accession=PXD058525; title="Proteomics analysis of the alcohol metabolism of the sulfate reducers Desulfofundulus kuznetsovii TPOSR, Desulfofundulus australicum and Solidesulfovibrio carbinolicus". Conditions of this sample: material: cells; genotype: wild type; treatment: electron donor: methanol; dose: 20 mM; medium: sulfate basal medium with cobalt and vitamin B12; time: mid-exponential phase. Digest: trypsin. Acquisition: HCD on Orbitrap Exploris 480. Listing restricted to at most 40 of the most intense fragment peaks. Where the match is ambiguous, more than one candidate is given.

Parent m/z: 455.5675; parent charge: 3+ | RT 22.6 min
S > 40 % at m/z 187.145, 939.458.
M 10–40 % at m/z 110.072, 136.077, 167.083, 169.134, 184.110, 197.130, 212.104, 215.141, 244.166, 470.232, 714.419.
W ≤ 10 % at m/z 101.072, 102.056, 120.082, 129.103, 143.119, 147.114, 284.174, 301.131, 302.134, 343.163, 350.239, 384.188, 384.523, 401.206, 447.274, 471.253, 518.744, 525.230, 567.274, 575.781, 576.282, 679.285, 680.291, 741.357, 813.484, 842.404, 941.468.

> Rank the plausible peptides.
1. TIPNPTDENVHK (0.99)

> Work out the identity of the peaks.
mz,ion
102.056,imm(E)
110.072,imm(H)
129.103,y1-H2O
147.114,y1
184.110,internal PN-CO
187.145,a2
197.130,b2-H2O
212.104,internal PN
215.141,b2
284.174,y2
343.163,internal ENV
384.188,y10+++
384.523,y10+++ 13C
470.232,y8++
518.744,y9-NH3++
525.230,internal PNPTD
575.781,y10++
576.282,y10++ 13C
741.357,y6
842.404,y7
939.458,y8